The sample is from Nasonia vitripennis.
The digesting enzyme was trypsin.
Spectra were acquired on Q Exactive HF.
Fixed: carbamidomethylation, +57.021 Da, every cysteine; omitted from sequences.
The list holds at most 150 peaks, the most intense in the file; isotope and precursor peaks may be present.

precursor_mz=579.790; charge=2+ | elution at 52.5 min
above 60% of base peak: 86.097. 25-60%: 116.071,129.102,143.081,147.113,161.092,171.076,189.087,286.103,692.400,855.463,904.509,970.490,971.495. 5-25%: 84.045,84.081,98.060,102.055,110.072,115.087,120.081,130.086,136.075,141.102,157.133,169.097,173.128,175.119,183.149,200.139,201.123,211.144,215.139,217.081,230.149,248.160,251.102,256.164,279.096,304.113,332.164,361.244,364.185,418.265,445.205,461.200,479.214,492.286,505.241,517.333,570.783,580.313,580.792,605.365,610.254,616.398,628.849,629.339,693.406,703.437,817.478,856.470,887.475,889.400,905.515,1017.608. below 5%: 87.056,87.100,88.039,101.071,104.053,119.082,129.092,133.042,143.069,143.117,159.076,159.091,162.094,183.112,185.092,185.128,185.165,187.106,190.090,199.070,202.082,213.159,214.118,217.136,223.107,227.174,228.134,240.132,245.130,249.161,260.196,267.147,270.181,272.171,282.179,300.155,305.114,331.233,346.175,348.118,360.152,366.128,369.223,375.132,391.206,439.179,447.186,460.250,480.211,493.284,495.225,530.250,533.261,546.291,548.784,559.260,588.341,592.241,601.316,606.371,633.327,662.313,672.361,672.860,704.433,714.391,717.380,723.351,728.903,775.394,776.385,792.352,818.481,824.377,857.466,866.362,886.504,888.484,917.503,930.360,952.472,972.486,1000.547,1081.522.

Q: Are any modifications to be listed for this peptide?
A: No.

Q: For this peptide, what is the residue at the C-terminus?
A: Lysine (K).

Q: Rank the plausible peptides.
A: STDYSLMITK (prob. 99%)

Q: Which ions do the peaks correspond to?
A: [(84.081, "imm. K-NH3"), (86.097, "imm. L/I"), (87.100, "imm. L/I isotope"), (88.039, "imm. D"), (104.053, "imm. M"), (129.102, "y1-H2O"), (130.086, "y1-NH3"), (136.075, "imm. Y"), (147.113, "y1"), (161.092, "a2"), (162.094, "a2 isotope"), (171.076, "b2-H2O"), (173.128, "int SL-CO"), (183.112, "int SL-H2O"), (189.087, "b2"), (190.090, "b2 isotope"), (199.070, "int TD-H2O"), (201.123, "int SL"), (215.139, "int IT"), (217.081, "int TD"), (217.136, "int LM-CO"), (223.107, "int YS-CO"), (230.149, "y2-H2O"), (245.130, "int LM"), (248.160, "y2"), (249.161, "y2 isotope"), (251.102, "int YS"), (279.096, "int DY"), (286.103, "b3-H2O"), (304.113, "b3"), (305.114, "b3 isotope"), (332.164, "int SLM"), (346.175, "int YSL-H2O"), (348.118, "int DYS-H2O"), (361.244, "y3"), (364.185, "int YSL"), (366.128, "int DYS"), (479.214, "int DYSL"), (492.286, "y4"), (495.225, "int YSLM"), (570.783, "parent-H2O++"), (588.341, "y5-NH3"), (605.365, "y5"), (606.371, "y5 isotope"), (692.400, "y6"), (693.406, "y6 isotope"), (855.463, "y7"), (856.470, "y7 isotope"), (952.472, "y8-H2O"), (970.490, "y8"), (971.495, "y8 isotope")]
Probably co-isolated: AALSNSVVSALK, charge 2, m/z 580.34; its peaks: b2 143.081, b3 256.164, y2 260.196, y3 331.233, y4 418.265, y5 517.333, y6 616.398, y7 703.437, y8 817.478, y9 904.509